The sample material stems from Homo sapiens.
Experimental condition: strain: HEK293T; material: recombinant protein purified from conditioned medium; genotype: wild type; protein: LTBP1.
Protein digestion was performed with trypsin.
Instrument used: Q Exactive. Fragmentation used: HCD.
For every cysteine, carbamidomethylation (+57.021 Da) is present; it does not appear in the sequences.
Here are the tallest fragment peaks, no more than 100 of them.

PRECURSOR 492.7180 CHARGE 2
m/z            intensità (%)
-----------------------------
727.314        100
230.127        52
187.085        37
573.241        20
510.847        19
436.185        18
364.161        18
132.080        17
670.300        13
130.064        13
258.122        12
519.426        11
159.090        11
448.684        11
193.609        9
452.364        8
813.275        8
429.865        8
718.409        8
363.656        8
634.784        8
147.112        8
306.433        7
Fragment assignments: y1 147.11, imm W 159.09, a2 230.13, b2 258.12, y6^2 364.16, y3 436.19, y7-17^2 448.68, y4 573.24, y6 727.31
Top hit: AWGPHCEK
How sure: 99%
PTMs: only the fixed ones; Mass error: -7.0 ppm; Intensity explained: 59%; Bond coverage: 4 of 7; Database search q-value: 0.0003; Organism: Homo sapiens